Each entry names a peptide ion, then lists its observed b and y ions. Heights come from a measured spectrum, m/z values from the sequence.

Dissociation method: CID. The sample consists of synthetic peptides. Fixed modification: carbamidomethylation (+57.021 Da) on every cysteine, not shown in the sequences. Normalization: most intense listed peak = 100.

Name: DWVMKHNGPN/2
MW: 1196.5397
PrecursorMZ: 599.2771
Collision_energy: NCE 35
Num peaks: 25
230.11 13 y2+
269.62 2 y5++
287.14 9 y3+
302.11 73 b2+
333.67 1 y6++
399.19 9 y7++
399.19 9 b6++
401.18 42 y4+
401.18 42 b3+
448.72 60 y8++
456.21 5 b7++
484.72 6 b8++
532.22 8 b4+
533.25 41 b9++
538.24 28 y5+
541.76 59 y9++
660.32 3 b5+
666.33 45 y6+
797.37 100 y7+
797.38 100 b6+
896.44 44 y8+
911.42 16 b7+
968.44 15 b8+
1065.49 1 b9+
1082.52 1 y9+

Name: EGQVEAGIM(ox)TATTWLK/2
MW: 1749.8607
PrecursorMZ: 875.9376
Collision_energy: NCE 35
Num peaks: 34
260.20 4 y2+
315.13 10 b3+
414.20 8 b4+
446.28 18 y3+
484.25 1 y8++
540.79 2 y9++
543.24 12 b5+
547.32 24 y4+
569.30 3 y10++
604.82 2 y11++
614.28 22 b6+
648.37 38 y5+
669.34 5 y12++
671.30 9 b7+
718.88 6 y13++
719.41 23 y6+
782.91 4 y14++
784.38 23 b8+
811.42 9 y15++
820.46 38 y7+
931.42 13 b9+
967.49 58 y8+
1032.47 7 b10+
1080.58 22 y9+
1103.50 15 b11+
1137.60 100 y10+
1204.55 8 b12+
1208.63 84 y11+
1305.60 7 b13+
1337.68 49 y12+
1436.75 16 y13+
1491.68 9 b14+
1604.76 16 b15+
1621.83 1 y15+

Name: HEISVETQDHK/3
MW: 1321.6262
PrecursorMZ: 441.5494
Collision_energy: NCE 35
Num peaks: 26
134.06 1 b2++
147.11 8 y1+
200.10 3 y3++
264.13 5 y4++
267.11 24 b2+
284.17 33 y2+
314.66 74 y5++
348.17 8 b6++
379.18 22 y6++
380.19 28 b3+
399.20 51 y3+
428.71 17 y7++
467.22 55 b4+
472.23 10 y8++
527.26 30 y4+
528.77 47 y9++
566.29 71 b5+
588.77 39 b10++
593.29 38 y10++
628.30 100 y5+
695.34 72 b6+
757.35 32 y6+
796.38 4 b7+
856.42 3 y7+
943.45 2 y8+
1039.47 5 b9+